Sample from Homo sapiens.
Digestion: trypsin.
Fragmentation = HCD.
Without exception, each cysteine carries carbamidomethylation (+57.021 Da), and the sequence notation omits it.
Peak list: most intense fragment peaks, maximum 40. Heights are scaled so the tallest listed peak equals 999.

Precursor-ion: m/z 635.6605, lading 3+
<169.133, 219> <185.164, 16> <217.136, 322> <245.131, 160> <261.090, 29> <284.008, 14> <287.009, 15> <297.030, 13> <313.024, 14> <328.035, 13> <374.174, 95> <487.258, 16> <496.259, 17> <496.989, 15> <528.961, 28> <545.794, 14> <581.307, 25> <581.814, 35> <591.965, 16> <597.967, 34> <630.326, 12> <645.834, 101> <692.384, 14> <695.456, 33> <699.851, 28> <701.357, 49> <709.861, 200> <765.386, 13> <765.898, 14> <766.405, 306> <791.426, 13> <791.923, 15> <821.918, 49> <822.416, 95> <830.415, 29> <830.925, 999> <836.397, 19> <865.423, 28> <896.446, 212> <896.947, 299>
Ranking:
1. LMELQEAVRWTEMIR - 99%
Modified residues: none | Formula: C83H137N23O24S2 | Explained intensity: 83% | Precursor neutral mass: 1903.960 Da | Order taken from the database: R9-R15
Fragment matches:
m/z 496.259: y7 2+
m/z 545.794: y8 2+
m/z 581.307: y9 2+
m/z 645.834: y10 2+
m/z 709.861: y11 2+
m/z 766.405: y12 2+
m/z 830.925: y13 2+
m/z 896.446: y14 2+
m/z 597.967: y14 3+
m/z 245.131: b2
m/z 374.174: b3
m/z 487.258: b4
m/z 821.918: y13-H2O 2+
m/z 822.416: y13-NH3 2+
m/z 217.136: a2
m/z 261.090: ME internal
m/z 581.814: y9 2+ 13C
m/z 896.947: y14 2+ 13C